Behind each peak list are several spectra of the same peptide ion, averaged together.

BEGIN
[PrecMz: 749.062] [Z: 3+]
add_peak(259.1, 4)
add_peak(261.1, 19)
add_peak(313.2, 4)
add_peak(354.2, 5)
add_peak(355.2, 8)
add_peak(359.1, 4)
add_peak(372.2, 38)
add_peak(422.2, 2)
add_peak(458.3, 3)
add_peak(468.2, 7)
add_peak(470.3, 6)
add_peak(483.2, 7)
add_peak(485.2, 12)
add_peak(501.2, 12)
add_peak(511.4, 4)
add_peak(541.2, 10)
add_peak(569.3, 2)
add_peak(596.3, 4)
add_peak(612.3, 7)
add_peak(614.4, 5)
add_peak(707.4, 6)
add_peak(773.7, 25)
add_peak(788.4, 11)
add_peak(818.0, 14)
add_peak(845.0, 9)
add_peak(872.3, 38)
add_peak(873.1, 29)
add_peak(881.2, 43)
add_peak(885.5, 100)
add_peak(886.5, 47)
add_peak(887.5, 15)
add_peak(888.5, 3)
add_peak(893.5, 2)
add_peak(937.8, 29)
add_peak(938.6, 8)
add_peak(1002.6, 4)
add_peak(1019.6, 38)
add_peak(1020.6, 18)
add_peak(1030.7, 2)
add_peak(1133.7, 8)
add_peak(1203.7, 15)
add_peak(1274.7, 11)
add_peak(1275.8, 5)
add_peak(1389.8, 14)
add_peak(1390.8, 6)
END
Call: AGDQIQSGVDAAIKPGNTL(+6.02)PMR, 0.90
Modifications: a heavy SILAC label on L19
Calculated mass: 2244.1628 Da
Species: Escherichia coli
Ion assignments: y9 at 1019.6; y11 at 1203.7; y12 at 1274.7; y13 at 1389.8; y15^2+ at 773.7; y17^2+ at 881.2; y18^2+ at 937.8; b4 at 372.2; b5 at 485.2; y9-17 at 1002.6; b4-18 at 354.2; b4-17 at 355.2; b5-17 at 468.2; b6-17 at 596.3; y9 isotope at 1020.6; y12 isotope at 1275.8; y13 isotope at 1390.8

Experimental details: The origin of the sample is Escherichia coli. Fragmented using HCD. Fragment masses are of low resolution, good to about 0.5 m/z.